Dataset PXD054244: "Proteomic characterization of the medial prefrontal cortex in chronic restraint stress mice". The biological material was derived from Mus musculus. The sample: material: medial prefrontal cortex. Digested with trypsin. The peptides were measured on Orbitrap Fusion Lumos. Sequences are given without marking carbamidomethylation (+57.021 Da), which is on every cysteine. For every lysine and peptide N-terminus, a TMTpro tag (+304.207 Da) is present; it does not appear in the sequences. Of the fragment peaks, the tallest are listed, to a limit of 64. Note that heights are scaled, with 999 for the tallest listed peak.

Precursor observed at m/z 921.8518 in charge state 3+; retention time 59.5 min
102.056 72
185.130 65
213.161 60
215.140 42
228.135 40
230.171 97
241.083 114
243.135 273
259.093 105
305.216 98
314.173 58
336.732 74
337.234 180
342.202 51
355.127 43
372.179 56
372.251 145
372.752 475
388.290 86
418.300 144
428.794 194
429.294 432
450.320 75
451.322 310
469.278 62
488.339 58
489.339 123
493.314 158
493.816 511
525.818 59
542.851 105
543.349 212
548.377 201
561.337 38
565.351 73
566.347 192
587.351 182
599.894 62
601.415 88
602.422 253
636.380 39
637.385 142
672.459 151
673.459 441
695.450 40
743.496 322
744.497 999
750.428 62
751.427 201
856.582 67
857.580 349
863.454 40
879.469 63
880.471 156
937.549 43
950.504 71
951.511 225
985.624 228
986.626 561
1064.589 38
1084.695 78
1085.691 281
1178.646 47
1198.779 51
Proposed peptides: {"IAIAALEVLEEENLAENADK": "99%"}
Mods: only the fixed ones | Backbone bonds with an ion: 17 of 19 | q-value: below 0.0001 | Protein's organism: Mus musculus | Order not fixed by the main ion series: none
Fragment matches:
ion	m/z
imm E	102.06
int AI	185.13
int VL	213.16
int LE-CO	215.14
int NL	228.14
int EE-H2O	241.08
int LE	243.14
int EE	259.09
tag ion	305.22
int ALE	314.17
int LEV	342.20
int LEE	372.18
b1	418.30
y1	451.32
b2	489.34
y2	566.35
b3	602.42
y3	637.39
b4	673.46
b5	744.50
y4	751.43
b6	857.58
y5-NH3	863.45
y5	880.47
y6	951.51
b7	986.63
y7	1064.59
b8	1085.69
y8	1178.65
b9	1198.78